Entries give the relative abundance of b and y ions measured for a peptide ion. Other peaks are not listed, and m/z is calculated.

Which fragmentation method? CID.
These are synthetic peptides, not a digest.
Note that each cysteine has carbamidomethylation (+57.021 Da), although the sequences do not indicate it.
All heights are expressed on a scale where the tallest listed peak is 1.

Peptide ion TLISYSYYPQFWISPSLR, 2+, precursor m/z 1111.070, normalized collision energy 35
m/z: 472.288; Int: 0.120 <y4> / m/z: 559.320; Int: 0.320 <y5> / m/z: 578.318; Int: 0.010 <b5> / m/z: 672.404; Int: 0.090 <y6> / m/z: 697.367; Int: 0.030 <y11^2+> /
m/z: 828.414; Int: 0.030 <b7> / m/z: 858.483; Int: 0.170 <y7> / m/z: 903.946; Int: 0.010 <y14^2+> / m/z: 947.462; Int: 0.050 <y15^2+> / m/z: 991.477; Int: 0.110 <b8> /
m/z: 1004.004; Int: 0.020 <y16^2+> / m/z: 1005.552; Int: 0.070 <y8> / m/z: 1088.530; Int: 0.070 <b9> / m/z: 1133.610; Int: 0.020 <y9> / m/z: 1216.589; Int: 0.020 <b10> /
m/z: 1230.663; Int: 1.000 <y10> / m/z: 1363.657; Int: 0.060 <b11> / m/z: 1393.726; Int: 0.350 <y11> / m/z: 1549.736; Int: 0.040 <b12> / m/z: 1556.790; Int: 0.080 <y12> /
m/z: 1643.822; Int: 0.110 <y13> / m/z: 1662.820; Int: 0.130 <b13> / m/z: 1749.852; Int: 0.070 <b14> / m/z: 1806.885; Int: 0.010 <y14>

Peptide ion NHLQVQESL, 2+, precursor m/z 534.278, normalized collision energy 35
m/z: 219.134; Int: 0.210 <y2> / m/z: 252.109; Int: 0.020 <b2> / m/z: 348.177; Int: 0.130 <y3> / m/z: 360.693; Int: 0.020 <b6^2+> / m/z: 365.193; Int: 0.020 <b3> /
m/z: 425.214; Int: 0.180 <b7^2+> / m/z: 468.730; Int: 1.000 <b8^2+> / m/z: 476.235; Int: 0.220 <y4> / m/z: 477.256; Int: 0.090 <y8^2+> / m/z: 493.252; Int: 0.160 <b4> /
m/z: 575.304; Int: 0.110 <y5> / m/z: 592.320; Int: 0.360 <b5> / m/z: 703.362; Int: 0.020 <y6> / m/z: 720.379; Int: 0.410 <b6> / m/z: 816.446; Int: 0.020 <y7> /
m/z: 849.421; Int: 0.490 <b7> / m/z: 936.453; Int: 0.160 <b8>

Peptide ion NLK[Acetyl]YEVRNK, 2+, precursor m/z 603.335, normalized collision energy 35
m/z: 228.134; Int: 0.060 <b2> / m/z: 261.156; Int: 0.040 <y2> / m/z: 398.240; Int: 0.560 <b3> / m/z: 417.257; Int: 0.210 <y3> / m/z: 473.261; Int: 0.020 <b7^2+> /
m/z: 489.772; Int: 0.610 <y7^2+> / m/z: 516.325; Int: 0.300 <y4> / m/z: 530.283; Int: 0.020 <b8^2+> / m/z: 546.314; Int: 0.300 <y8^2+> / m/z: 561.303; Int: 0.060 <b4> /
m/z: 645.368; Int: 0.300 <y5> / m/z: 690.346; Int: 0.090 <b5> / m/z: 789.414; Int: 0.050 <b6> / m/z: 808.431; Int: 1.000 <y6> / m/z: 945.515; Int: 0.120 <b7> /
m/z: 978.537; Int: 0.400 <y7> / m/z: 1059.558; Int: 0.080 <b8>

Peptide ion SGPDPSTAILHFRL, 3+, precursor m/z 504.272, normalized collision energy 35
m/z: 357.140; Int: 0.167 <b4> / m/z: 485.795; Int: 0.083 <y8^2+> / m/z: 572.330; Int: 0.042 <y4> / m/z: 577.838; Int: 1.000 <y10^2+> / m/z: 635.351; Int: 0.125 <y11^2+> /
m/z: 683.878; Int: 0.417 <y12^2+>

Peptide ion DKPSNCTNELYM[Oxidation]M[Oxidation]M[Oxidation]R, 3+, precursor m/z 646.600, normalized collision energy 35
m/z: 244.129; Int: 0.070 <b2> / m/z: 308.616; Int: 0.030 <y4^2+> / m/z: 322.154; Int: 0.040 <y2> / m/z: 341.182; Int: 0.020 <b3> / m/z: 390.148; Int: 0.270 <y5^2+> /
m/z: 428.214; Int: 0.020 <b4> / m/z: 446.690; Int: 0.180 <y6^2+> / m/z: 459.193; Int: 0.040 <b8^2+> / m/z: 469.190; Int: 0.200 <y3> / m/z: 511.211; Int: 0.060 <y7^2+> /
m/z: 523.714; Int: 0.220 <b9^2+> / m/z: 542.257; Int: 0.040 <b5> / m/z: 568.233; Int: 0.110 <y8^2+> / m/z: 580.256; Int: 0.350 <b10^2+> / m/z: 616.225; Int: 0.510 <y4> /
m/z: 618.757; Int: 0.080 <y9^2+> / m/z: 661.788; Int: 0.110 <b11^2+> / m/z: 698.772; Int: 0.030 <y10^2+> / m/z: 702.288; Int: 0.030 <b6> / m/z: 735.305; Int: 0.100 <b12^2+> /
m/z: 755.793; Int: 0.030 <y11^2+> / m/z: 779.288; Int: 1.000 <y5> / m/z: 799.309; Int: 0.030 <y12^2+> / m/z: 803.335; Int: 0.130 <b7> / m/z: 808.823; Int: 0.050 <b13^2+> /
m/z: 847.836; Int: 0.530 <y13^2+> / m/z: 882.341; Int: 0.060 <b14^2+> / m/z: 892.373; Int: 0.170 <y6> / m/z: 917.378; Int: 0.090 <b8> / m/z: 1021.415; Int: 0.050 <y7> /
m/z: 1046.421; Int: 0.140 <b9> / m/z: 1135.458; Int: 0.020 <y8> / m/z: 1159.505; Int: 0.110 <b10> / m/z: 1322.568; Int: 0.010 <b11>

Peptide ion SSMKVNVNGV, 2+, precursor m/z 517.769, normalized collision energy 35
m/z: 175.071; Int: 0.100 <b2> / m/z: 267.141; Int: 0.020 <b5^2+> / m/z: 289.151; Int: 0.100 <y3> / m/z: 306.112; Int: 0.030 <b3> / m/z: 324.163; Int: 0.020 <b6^2+> /
m/z: 365.216; Int: 0.020 <y7^2+> / m/z: 373.697; Int: 0.040 <b7^2+> / m/z: 388.219; Int: 0.530 <y4> / m/z: 430.718; Int: 0.200 <b8^2+> / m/z: 434.207; Int: 0.080 <b4> /
m/z: 459.229; Int: 1.000 <b9^2+> / m/z: 474.253; Int: 0.070 <y9^2+> / m/z: 502.262; Int: 0.200 <y5> / m/z: 533.275; Int: 0.100 <b5> / m/z: 601.330; Int: 0.050 <y6> /
m/z: 647.318; Int: 0.150 <b6> / m/z: 729.425; Int: 0.080 <y7> / m/z: 746.387; Int: 0.300 <b7> / m/z: 860.466; Int: 0.220 <y8> / m/z: 917.451; Int: 0.060 <b9>

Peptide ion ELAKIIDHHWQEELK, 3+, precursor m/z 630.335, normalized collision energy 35
m/z: 243.134; Int: 0.020 <b2> / m/z: 260.197; Int: 0.192 <y2> / m/z: 389.239; Int: 0.030 <y3> / m/z: 442.266; Int: 0.020 <b4> / m/z: 460.764; Int: 0.010 <b8^2+> /
m/z: 485.243; Int: 0.394 <y7^2+> / m/z: 518.282; Int: 0.020 <y4> / m/z: 529.293; Int: 0.081 <b9^2+> / m/z: 553.773; Int: 1.000 <y8^2+> / m/z: 611.286; Int: 0.030 <y9^2+> /
m/z: 622.333; Int: 0.040 <b10^2+> / m/z: 646.341; Int: 0.030 <y5> / m/z: 667.828; Int: 0.101 <y10^2+> / m/z: 668.434; Int: 0.030 <b6> / m/z: 686.362; Int: 0.020 <b11^2+> /
m/z: 724.370; Int: 0.182 <y11^2+> / m/z: 750.883; Int: 0.071 <b12^2+> / m/z: 783.461; Int: 0.414 <b7> / m/z: 788.418; Int: 0.101 <y12^2+> / m/z: 815.405; Int: 0.525 <b13^2+> /
m/z: 823.936; Int: 0.222 <y13^2+> / m/z: 832.420; Int: 0.222 <y6> / m/z: 871.947; Int: 0.151 <b14^2+> / m/z: 880.478; Int: 0.020 <y14^2+> / m/z: 920.520; Int: 0.071 <b8> /
m/z: 969.479; Int: 0.040 <y7>

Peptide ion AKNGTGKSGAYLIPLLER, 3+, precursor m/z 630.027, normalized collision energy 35
m/z: 314.182; Int: 0.091 <b3> / m/z: 370.737; Int: 0.018 <y6^2+> / m/z: 417.246; Int: 0.018 <y3> / m/z: 508.811; Int: 0.036 <y8^2+> / m/z: 518.265; Int: 0.091 <b11^2+> /
m/z: 530.330; Int: 0.036 <y4> / m/z: 572.840; Int: 0.036 <y10^2+> / m/z: 574.807; Int: 0.200 <b12^2+> / m/z: 616.356; Int: 0.036 <y11^2+> / m/z: 657.368; Int: 0.036 <b7> /
m/z: 679.875; Int: 0.018 <b14^2+> / m/z: 708.914; Int: 0.036 <y13^2+> / m/z: 740.466; Int: 0.091 <y6> / m/z: 744.400; Int: 0.018 <b8> / m/z: 759.438; Int: 0.018 <y14^2+> /
m/z: 787.949; Int: 0.055 <y15^2+> / m/z: 792.959; Int: 0.018 <b16^2+> / m/z: 801.421; Int: 0.055 <b9> / m/z: 844.970; Int: 1.000 <y16^2+> / m/z: 853.551; Int: 0.055 <y7> /
m/z: 872.458; Int: 0.036 <b10> / m/z: 1016.614; Int: 0.018 <y8> / m/z: 1261.690; Int: 0.018 <b13>

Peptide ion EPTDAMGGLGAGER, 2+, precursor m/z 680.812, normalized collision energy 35
m/z: 304.162; Int: 0.030 <y2> / m/z: 358.688; Int: 0.020 <y8^2+> / m/z: 361.183; Int: 0.190 <y3> / m/z: 432.220; Int: 0.110 <y4> / m/z: 489.242; Int: 0.590 <y5> /
m/z: 514.214; Int: 0.020 <b5> / m/z: 567.764; Int: 0.060 <y12^2+> / m/z: 602.326; Int: 0.120 <y6> / m/z: 616.290; Int: 0.050 <y13^2+> / m/z: 645.255; Int: 0.050 <b6> /
m/z: 659.347; Int: 0.210 <y7> / m/z: 702.276; Int: 0.020 <b7> / m/z: 716.369; Int: 1.000 <y8> / m/z: 847.409; Int: 0.410 <y9> / m/z: 872.382; Int: 0.040 <b9> /
m/z: 918.446; Int: 0.090 <y10> / m/z: 929.403; Int: 0.010 <b10> / m/z: 1000.440; Int: 0.030 <b11> / m/z: 1033.473; Int: 0.030 <y11> / m/z: 1134.521; Int: 0.010 <y12> /
m/z: 1186.505; Int: 0.010 <b13>

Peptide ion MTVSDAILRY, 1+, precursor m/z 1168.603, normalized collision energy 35
m/z: 451.266; Int: 0.010 <y3> / m/z: 564.350; Int: 0.040 <y4> / m/z: 605.260; Int: 0.020 <b6> / m/z: 635.388; Int: 1.000 <y5> / m/z: 718.344; Int: 0.020 <b7> /
m/z: 750.414; Int: 0.040 <y6> / m/z: 837.446; Int: 0.020 <y7> / m/z: 936.515; Int: 0.020 <y8> / m/z: 987.529; Int: 0.430 <b9> / m/z: 1037.563; Int: 0.010 <y9>

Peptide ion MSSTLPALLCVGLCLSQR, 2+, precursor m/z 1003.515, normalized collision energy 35
m/z: 390.210; Int: 0.050 <y3> / m/z: 503.294; Int: 0.040 <y4> / m/z: 520.244; Int: 0.060 <b5> / m/z: 546.768; Int: 0.010 <y9^2+> / m/z: 659.852; Int: 0.020 <y11^2+> /
m/z: 663.324; Int: 0.160 <y5> / m/z: 688.333; Int: 0.010 <b7> / m/z: 743.897; Int: 0.290 <y13^2+> / m/z: 776.408; Int: 0.090 <y6> / m/z: 800.439; Int: 0.070 <y14^2+> /
m/z: 801.417; Int: 0.040 <b8> / m/z: 833.430; Int: 0.340 <y7> / m/z: 850.963; Int: 0.020 <y15^2+> / m/z: 894.479; Int: 0.060 <y16^2+> / m/z: 914.502; Int: 0.050 <b9> /
m/z: 932.498; Int: 0.160 <y8> / m/z: 1074.532; Int: 0.040 <b10> / m/z: 1092.529; Int: 0.380 <y9> / m/z: 1173.601; Int: 0.070 <b11> / m/z: 1205.613; Int: 0.310 <y10> /
m/z: 1230.622; Int: 0.030 <b12> / m/z: 1318.697; Int: 0.090 <y11> / m/z: 1343.706; Int: 0.040 <b13> / m/z: 1389.734; Int: 0.050 <y12> / m/z: 1486.787; Int: 1.000 <y13> /
m/z: 1503.737; Int: 0.020 <b14> / m/z: 1599.871; Int: 0.040 <y14> / m/z: 1616.821; Int: 0.030 <b15> / m/z: 1703.853; Int: 0.030 <b16> / m/z: 1831.911; Int: 0.030 <b17>